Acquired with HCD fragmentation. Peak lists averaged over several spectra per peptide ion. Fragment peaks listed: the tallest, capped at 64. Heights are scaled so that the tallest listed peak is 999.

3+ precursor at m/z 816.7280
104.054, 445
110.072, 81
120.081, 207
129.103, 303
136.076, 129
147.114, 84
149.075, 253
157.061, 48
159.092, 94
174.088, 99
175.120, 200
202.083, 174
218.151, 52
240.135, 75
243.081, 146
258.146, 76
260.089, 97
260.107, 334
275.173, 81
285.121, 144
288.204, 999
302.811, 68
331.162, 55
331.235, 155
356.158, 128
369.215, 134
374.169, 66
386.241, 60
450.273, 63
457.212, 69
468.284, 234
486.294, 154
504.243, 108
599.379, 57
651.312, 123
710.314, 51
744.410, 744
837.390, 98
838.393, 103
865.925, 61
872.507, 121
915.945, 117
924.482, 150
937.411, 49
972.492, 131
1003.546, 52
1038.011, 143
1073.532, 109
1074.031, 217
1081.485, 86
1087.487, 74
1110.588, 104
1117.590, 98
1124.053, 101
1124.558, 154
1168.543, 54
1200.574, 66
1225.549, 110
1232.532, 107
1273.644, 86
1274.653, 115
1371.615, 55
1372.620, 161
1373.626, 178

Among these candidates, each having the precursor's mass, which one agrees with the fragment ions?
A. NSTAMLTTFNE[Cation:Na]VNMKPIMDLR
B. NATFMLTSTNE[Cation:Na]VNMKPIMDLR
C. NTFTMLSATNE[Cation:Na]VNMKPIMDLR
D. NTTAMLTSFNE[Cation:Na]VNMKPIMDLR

NSTAMLTTFNE[Cation:Na]VNMKPIMDLR, candidate A.

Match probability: 99%
Annotation: imm(M) at 104.054 | imm(F) at 120.081 | a2 at 174.088 | y1 at 175.120 | b2 at 202.083 | b3-H2O at 285.121 | y2 at 288.204 | b4-H2O at 356.158 | b4 at 374.169 | PIMD internal at 457.212 | y6 at 744.410 | y7 at 872.507 | y15++ at 915.945 | y16++ at 972.492 | y8 at 1003.546 | y17++ at 1038.011 | y18++ at 1073.532 | y18++ iso1 at 1074.031 | y9 at 1117.590 | y19++ at 1124.053 | y19++ iso1 at 1124.558 | b11 at 1232.532